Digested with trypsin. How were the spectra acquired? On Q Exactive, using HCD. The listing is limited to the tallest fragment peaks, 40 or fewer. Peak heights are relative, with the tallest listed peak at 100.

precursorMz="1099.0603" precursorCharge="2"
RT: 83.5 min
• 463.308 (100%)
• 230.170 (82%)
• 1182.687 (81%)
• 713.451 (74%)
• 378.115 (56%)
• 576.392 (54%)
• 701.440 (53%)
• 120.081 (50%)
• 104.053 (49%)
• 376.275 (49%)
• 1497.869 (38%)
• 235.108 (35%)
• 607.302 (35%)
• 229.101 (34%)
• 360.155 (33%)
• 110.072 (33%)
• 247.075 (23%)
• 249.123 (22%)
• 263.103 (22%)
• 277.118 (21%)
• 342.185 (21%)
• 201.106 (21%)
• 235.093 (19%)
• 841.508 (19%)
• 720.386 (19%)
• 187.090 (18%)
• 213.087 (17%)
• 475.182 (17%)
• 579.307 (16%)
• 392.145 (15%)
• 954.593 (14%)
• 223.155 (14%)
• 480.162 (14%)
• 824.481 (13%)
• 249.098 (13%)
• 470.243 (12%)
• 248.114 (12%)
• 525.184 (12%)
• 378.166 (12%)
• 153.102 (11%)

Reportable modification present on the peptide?
Yes, namely a TMT 6/10/11-plex tag on K16.

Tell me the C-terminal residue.
K (lysine).

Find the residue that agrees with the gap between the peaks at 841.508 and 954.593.
With a residue mass of 113.084, leucine or isoleucine (L/I) matches the gap of 113.085.

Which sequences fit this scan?
MMDFETFLPMLQHISK[TMT6plex] - 99%

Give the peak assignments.
  104.053 imm. M
  110.072 imm. H
  120.081 imm. F
  201.106 int(PM-CO)
  229.101 int(PM)
  230.170 tag ion
  235.093 a2+
  235.108 int(DF-CO)
  247.075 int(MD)
  249.123 int(TF)
  263.103 int(DF)
  277.118 int(FE)
  342.185 int(LPM)
  360.155 int(FET-H2O)
  376.275 y1+
  378.115 b3+
  378.166 int(FET)
  392.145 int(DFE)
  463.308 y2+
  470.243 int(PMLQ)
  525.184 b4+
  576.392 y3+
  607.302 int(PMLQH)
  713.451 y4+
  720.386 int(PMLQHI)
  824.481 y5-NH3+
  841.508 y5+
  954.593 y6+
  1182.687 y8+

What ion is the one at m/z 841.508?
m/z 841.508 is y5+: the last 5 residues (QHISK), charge 1+.

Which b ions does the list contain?
b3 and b4.

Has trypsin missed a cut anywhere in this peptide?
It has none.

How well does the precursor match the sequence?
The expected m/z is 1099.0565, making the error +3.5 ppm.